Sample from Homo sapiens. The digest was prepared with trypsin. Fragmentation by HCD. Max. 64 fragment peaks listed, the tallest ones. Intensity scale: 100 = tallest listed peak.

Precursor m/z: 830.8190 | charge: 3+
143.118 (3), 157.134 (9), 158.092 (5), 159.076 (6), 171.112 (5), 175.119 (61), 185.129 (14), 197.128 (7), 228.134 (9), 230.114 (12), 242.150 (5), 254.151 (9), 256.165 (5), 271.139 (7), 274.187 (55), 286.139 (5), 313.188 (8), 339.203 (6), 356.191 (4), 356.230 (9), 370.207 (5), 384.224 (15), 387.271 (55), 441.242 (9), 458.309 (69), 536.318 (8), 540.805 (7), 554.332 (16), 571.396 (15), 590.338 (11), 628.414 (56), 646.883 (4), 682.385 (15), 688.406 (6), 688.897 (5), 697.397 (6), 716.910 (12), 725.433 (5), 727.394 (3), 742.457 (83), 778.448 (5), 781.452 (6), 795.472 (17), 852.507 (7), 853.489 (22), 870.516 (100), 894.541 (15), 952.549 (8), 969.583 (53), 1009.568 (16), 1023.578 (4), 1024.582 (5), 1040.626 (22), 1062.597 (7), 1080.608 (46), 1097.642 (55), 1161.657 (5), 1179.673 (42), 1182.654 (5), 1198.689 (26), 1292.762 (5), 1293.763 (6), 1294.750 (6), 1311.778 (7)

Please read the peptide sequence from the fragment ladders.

A precursor at m/z 830.8190 with charge 3+ means a neutral mass of 2489.435 Da.

In the y series, reading runs from the C-terminus and begins at water plus a proton (19.018):
y1 175.119: +156.101 = R
y2 274.187: +99.068 = V
y3 387.271: +113.084 = L/I
y4 458.309: +71.038 = A
y5 571.396: +113.087 = L/I
y6 628.414: +57.018 = G
y7 742.457: +114.043 = N
y8 870.516: +128.059 = Q
y9 969.583: +99.067 = V
y10 1040.626: +71.043 = A
y11 1097.642: +57.016 = G
y12 1198.689: +101.047 = T
y13 1311.778: +113.089 = L/I
From the final y ion to the full peptide (MH+): 1178.66 = unidentified residues

Reading the b ions from the N-terminus, with a proton (1.007) as the start:
b2 185.129: +184.122 = a gap (could be A + L/I, in either order)
b3 256.165: +71.036 = A
b4 313.188: +57.023 = G
b5 384.224: +71.036 = A
b6 441.242: +57.018 = G
b7 554.332: +113.090 = L/I
b8 682.385: +128.053 = Q
b9 795.472: +113.087 = L/I
b10 894.541: +99.069 = V
b11 1009.568: +115.027 = D
b12 1080.608: +71.040 = A
b13 1179.673: +99.065 = V
b14 1292.762: +113.089 = L/I

Together the steps give <184.122>AGAGLQLVDAVLTGAVQNGLALVR, with each open stretch written as its mass. L = Leu or Ile.

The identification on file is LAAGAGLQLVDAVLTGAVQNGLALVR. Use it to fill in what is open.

The gap of 184.122 is LA, calculated 184.121.
Peptide mass: 2489.433 Da (calculated).

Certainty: 0.99
Peaks accounted for: int. GL-CO at 143.118, a2 at 157.134, y1-NH3 at 158.092, int. TG at 159.076, int. GL at 171.112, y1 at 175.119, b2 at 185.129, int. VQ at 228.134, int. TGA at 230.114, int. LQ at 242.150, b3 at 256.165, int. AAGA at 271.139, y2 at 274.187, int. VDA at 286.139, b4 at 313.188, int. GAVQ at 356.191, a5 at 356.230, int. AGLQ at 370.207, b5 at 384.224, y3 at 387.271, b6 at 441.242, y4 at 458.309, b7-H2O at 536.318, b7 at 554.332, y5 at 571.396, y6 at 628.414, b8 at 682.385, y7-NH3 at 725.433, y7 at 742.457, b9-NH3 at 778.448, b9 at 795.472, y8-NH3 at 853.489, y8 at 870.516, b10 at 894.541, y9-NH3 at 952.549, y9 at 969.583, b11 at 1009.568, y10 at 1040.626, b12-H2O at 1062.597, b12 at 1080.608, y11 at 1097.642, b13-H2O at 1161.657, b13 at 1179.673, y12 at 1198.689, b14 at 1292.762, y13-H2O at 1293.763, y13-NH3 at 1294.750, y13 at 1311.778